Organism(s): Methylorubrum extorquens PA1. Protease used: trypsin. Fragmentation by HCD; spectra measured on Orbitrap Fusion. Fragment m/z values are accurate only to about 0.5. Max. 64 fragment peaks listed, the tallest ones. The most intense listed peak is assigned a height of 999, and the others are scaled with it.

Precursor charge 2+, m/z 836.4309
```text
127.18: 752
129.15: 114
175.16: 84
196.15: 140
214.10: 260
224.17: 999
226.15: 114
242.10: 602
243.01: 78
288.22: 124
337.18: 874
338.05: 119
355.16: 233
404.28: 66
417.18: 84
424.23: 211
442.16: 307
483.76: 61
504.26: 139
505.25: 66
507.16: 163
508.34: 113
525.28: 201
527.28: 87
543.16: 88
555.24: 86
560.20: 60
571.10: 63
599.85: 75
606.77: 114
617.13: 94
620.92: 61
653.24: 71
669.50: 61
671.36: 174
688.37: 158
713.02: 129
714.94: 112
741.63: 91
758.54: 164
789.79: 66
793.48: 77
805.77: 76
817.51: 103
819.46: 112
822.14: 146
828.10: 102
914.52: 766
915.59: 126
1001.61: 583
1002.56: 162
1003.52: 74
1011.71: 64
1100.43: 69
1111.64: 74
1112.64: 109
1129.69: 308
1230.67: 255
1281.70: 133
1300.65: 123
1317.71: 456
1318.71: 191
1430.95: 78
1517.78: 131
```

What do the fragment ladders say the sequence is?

Neutral precursor mass: 1670.847 Da, from m/z 836.4309 at charge 2+.

y series from the C-terminal end, starting value H2O + H+ (19.018):
y1 175.16: +156.14 = R
y2 288.22: +113.06 = L/I
y3 417.18: +128.96 = E
y4 504.26: +87.08 = S
y6 688.37: +184.11 = a mass that would fit A + L/I, or P + S
y7 817.51: +129.14 = E
y8 914.52: +97.01 = P
y9 1001.61: +87.09 = S
y10 1129.69: +128.08 = K/Q
y11 1230.67: +100.98 = T
y12 1317.71: +87.04 = S
y13 1430.95: +113.24 = L/I
y14 1517.78: +86.83 = S
Interval from the last y ion to the full peptide (MH+): 154.07 = P with the terminal +57.02

Reading the b ions from the N-terminus, with a proton (1.007) as the start:
b2 242.10: +241.09 = a mass that would fit K/Q + L/I
b3 355.16: +113.06 = L/I
b4 442.16: +87.00 = S
b5 543.16: +101.00 = T
b6 671.36: +128.20 = K/Q
b7 758.54: +87.18 = S

What the steps support is [Carbamidomethyl]-PSLST(K/Q)SPE[184.11]SELR; they leave the rest open. I and L are not distinguished.

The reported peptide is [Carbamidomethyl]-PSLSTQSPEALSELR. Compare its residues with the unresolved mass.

- AL: calculated 184.121, observed 184.11
The whole peptide comes to 1670.848 Da, against 1670.847 measured.

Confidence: very likely, 85%
Assignments: 175.16 y1, 288.22 y2, 417.18 y3, 504.26 y4, 688.37 y6, 817.51 y7, 914.52 y8, 1001.61 y9, 1129.69 y10, 1230.67 y11, 1317.71 y12, 1430.95 y13, 1517.78 y14, 242.10 b2, 355.16 b3, 442.16 b4, 543.16 b5, 671.36 b6, 758.54 b7, 1111.64 y10-H2O, 1112.64 y10-NH3, 1300.65 y12-NH3, 224.17 b2-H2O, 337.18 b3-H2O, 424.23 b4-H2O, 525.28 b5-H2O, 653.24 b6-H2O, 127.18 a1, 214.10 a2, 915.59 y8+i, 1002.56 y9+i, 1318.71 y12+i